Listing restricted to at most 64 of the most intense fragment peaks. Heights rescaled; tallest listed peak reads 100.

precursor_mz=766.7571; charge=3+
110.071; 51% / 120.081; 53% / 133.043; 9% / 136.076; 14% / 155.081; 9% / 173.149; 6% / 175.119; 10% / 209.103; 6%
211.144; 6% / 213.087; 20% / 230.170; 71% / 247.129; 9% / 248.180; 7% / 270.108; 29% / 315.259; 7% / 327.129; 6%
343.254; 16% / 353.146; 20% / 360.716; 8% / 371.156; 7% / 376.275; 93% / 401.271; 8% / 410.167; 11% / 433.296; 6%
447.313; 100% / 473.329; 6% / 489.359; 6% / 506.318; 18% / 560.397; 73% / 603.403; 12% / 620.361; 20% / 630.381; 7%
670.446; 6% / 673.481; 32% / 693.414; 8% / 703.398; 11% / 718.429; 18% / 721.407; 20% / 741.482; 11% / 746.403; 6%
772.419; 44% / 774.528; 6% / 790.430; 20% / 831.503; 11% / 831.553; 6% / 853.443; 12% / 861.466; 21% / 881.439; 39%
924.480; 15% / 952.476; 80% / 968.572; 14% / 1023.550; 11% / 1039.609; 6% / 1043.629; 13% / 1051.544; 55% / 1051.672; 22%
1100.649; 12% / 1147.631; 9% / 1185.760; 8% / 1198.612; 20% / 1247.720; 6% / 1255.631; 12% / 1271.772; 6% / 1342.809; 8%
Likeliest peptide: [TMT6plex]-LYNTC[Carbamidomethyl]AVFGPDGTLLAK[TMT6plex] (prob. 99%)
Calculated mass: 2297.2495 Da | Mass error: -0.0 ppm | From protein: Omega-amidase NIT2 (NIT2, Q9NQR4) | Species: Homo sapiens | Observed mass: 2297.249 Da | Stretches of unproven order: P10-D11
Fragment annotation:
* 120.081 = F immonium
* 133.043 = C(cam) immonium
* 136.076 = Y immonium
* 155.081 = int. GP
* 213.087 = int. PD
* 230.170 = whole tag
* 270.108 = int. GPD
* 315.259 = a1+
* 327.129 = int. GPDG
* 343.254 = b1+
* 371.156 = int. PDGT
* 376.275 = y1+
* 447.313 = y2+
* 506.318 = b2+
* 560.397 = y3+
* 620.361 = b3+
* 673.481 = y4+
* 693.414 = a4+
* 703.398 = b4-H2O+
* 721.407 = b4+
* 774.528 = y5+
* 831.553 = y6+
* 853.443 = a5+
* 881.439 = b5+
* 924.480 = a6+
* 952.476 = b6+
* 1023.550 = a7+
* 1043.629 = y8+
* 1051.544 = b7+
* 1100.649 = y9+
* 1198.612 = b8+
* 1247.720 = y10+
* 1255.631 = b9+

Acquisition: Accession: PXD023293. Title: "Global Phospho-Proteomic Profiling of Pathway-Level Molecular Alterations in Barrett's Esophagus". The sample was sourced from Homo sapiens. Recorded for this sample: material: esophageal biopsy; multiplexed: Barrett's esophagus, paired adjacent normal and non-Barrett's control biopsies. Digestion of the proteins employed trypsin. The data come from Q Exactive HF-X. Processing: isotope clusters collapsed and converted to charge 1; other peaks left as measured.